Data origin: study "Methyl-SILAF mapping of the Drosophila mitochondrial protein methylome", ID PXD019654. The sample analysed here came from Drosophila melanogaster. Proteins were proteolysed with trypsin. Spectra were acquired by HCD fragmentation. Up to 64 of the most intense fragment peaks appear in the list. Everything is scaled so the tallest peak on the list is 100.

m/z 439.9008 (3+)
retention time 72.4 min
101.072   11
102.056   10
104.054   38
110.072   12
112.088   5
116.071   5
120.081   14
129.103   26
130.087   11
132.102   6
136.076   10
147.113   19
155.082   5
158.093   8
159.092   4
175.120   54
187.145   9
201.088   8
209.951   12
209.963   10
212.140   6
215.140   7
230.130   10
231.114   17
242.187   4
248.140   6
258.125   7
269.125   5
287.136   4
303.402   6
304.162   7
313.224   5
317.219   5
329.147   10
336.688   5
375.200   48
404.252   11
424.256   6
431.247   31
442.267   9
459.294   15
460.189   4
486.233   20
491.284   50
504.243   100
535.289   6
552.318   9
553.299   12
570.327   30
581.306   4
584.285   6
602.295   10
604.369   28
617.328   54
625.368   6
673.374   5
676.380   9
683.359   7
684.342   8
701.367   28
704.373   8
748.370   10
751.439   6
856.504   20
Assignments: 101.072 = immonium Q | 102.056 = immonium E | 104.054 = immonium M | 112.088 = immonium R-NH3 | 158.093 = y1-NH3 | 175.120 = y1 | 201.088 = internal AE | 242.187 = b2 | 287.136 = y2-NH3 | 304.162 = y2 | 313.224 = b3 | 329.147 = internal AEQ | 375.200 = y3 | 424.256 = b4-H2O | 442.267 = b4 | 460.189 = internal AEQM | 486.233 = y4-H2O | 504.243 = y4 | 552.318 = b5-H2O | 553.299 = b5-NH3 | 570.327 = b5 | 617.328 = y5 | 673.374 = a6 | 683.359 = b6-H2O | 684.342 = b6-NH3 | 701.367 = b6 | 748.370 = y6
Sequence: KLAEQMLEAER (confidence 99%)
Modifications: none
Chemical formula: C55H96N16O19S
Backbone bonds with an ion: 9 of 10
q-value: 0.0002
Source protein: Mitochondrial import inner membrane translocase subunit TIM50-C (ttm50, Q9W4V8)
Observed mass: 1316.681 Da
Order taken from the database: K1-L2